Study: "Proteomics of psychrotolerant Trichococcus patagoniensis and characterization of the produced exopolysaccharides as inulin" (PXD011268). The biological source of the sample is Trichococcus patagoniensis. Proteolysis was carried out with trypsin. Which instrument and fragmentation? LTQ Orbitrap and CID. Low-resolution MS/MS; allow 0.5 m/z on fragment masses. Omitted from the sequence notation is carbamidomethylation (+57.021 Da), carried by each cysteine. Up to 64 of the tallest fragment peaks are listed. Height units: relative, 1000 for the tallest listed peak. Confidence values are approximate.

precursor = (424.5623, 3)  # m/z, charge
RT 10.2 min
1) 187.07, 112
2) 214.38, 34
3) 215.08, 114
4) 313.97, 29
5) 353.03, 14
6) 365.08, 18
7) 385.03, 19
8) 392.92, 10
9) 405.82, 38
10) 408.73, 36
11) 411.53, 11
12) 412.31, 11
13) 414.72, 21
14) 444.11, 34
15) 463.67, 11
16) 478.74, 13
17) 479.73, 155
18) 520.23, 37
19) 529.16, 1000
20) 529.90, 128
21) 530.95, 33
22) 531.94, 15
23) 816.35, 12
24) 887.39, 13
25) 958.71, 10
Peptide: TIVAATSSGHTAR, 0.90
Theoretical neutral mass: 1270.6630 Da | Precursor mass error: +1.7 ppm | Share of listed intensity explained: 78% | Bonds covered: 4 of 12 | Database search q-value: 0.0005 | Source protein: Pyruvate kinase (C8U37_10390, A0A2T5IPF3) | Protein's organism: Trichococcus patagoniensis | Order not fixed by the main ion series: T1-I2, T6-R13
Assignments:
mz,ion
529.16,y11++
479.73,y10++
215.08,b2
187.07,a2
520.23,y11-H2O++
408.73,y8++
444.11,y9++
887.39,y9
816.35,y8